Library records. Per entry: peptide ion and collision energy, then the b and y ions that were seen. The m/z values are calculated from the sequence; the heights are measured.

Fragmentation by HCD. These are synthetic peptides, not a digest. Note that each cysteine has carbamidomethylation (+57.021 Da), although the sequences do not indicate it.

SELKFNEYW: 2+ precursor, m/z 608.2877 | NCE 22
205.097[989] = y1
217.082[240] = b2
330.166[50] = b3
368.160[300] = y2
424.711[90] = b7^2
458.261[30] = b4
497.203[20] = y3
506.243[60] = b8^2
605.329[40] = b5
611.246[10] = y4
719.372[60] = b6
758.314[30] = y5
848.415[629] = b7
886.409[100] = y6
999.493[260] = y7
1011.478[999] = b8

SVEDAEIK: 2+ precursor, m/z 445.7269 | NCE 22
147.113[20] = y1
187.108[360] = b2
260.197[50] = y2
316.150[20] = b3
402.211[30] = y7^2
460.277[40] = y4
575.304[120] = y5
704.346[999] = y6
803.415[10] = y7

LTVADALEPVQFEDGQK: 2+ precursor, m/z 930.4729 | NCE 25
215.139[40] = b2
314.207[30] = b3
332.193[30] = y3
385.245[50] = b4
447.220[40] = y4
500.271[50] = b5
571.309[110] = b6
576.262[40] = y5
684.393[90] = b7
723.331[70] = y6
773.873[10] = y14^2
813.435[120] = b8
823.407[20] = y15^2
851.389[60] = y7
950.458[10] = y8
1009.556[10] = b10
1047.510[999] = y9
1176.553[430] = y10
1289.637[260] = y11
1360.674[120] = y12
1475.701[150] = y13
1528.753[10] = b14
1546.738[90] = y14
1645.807[10] = y15

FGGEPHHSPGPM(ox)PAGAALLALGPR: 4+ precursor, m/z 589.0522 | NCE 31
175.119[90] = y1
205.097[20] = b2
221.642[20] = y4^2
257.161[20] = y5^2
262.119[20] = b3
272.172[100] = y2
313.703[30] = y6^2
329.193[849] = y3
391.161[50] = b4
416.514[120] = b12^3
442.277[729] = y4
472.544[30] = b14^3
491.551[40] = b15^3
502.223[150] = b10^2
513.314[999] = y5
515.230[40] = b16^3
538.909[20] = b17^3
550.749[60] = b11^2
553.838[20] = y12^2
624.267[390] = b12^2
625.273[120] = b6
626.398[480] = y6
672.793[20] = b13^2
708.312[120] = b14^2
736.822[210] = b15^2
739.482[120] = y7
772.341[500] = b16^2
807.860[949] = b17^2
810.520[70] = y8
849.364[60] = b8
864.402[460] = b18^2
881.557[20] = y9
920.944[70] = b19^2
938.578[130] = y10
956.462[50] = b20^2
1003.438[30] = b10
1009.615[10] = y11
1106.668[30] = y12
1247.526[70] = b12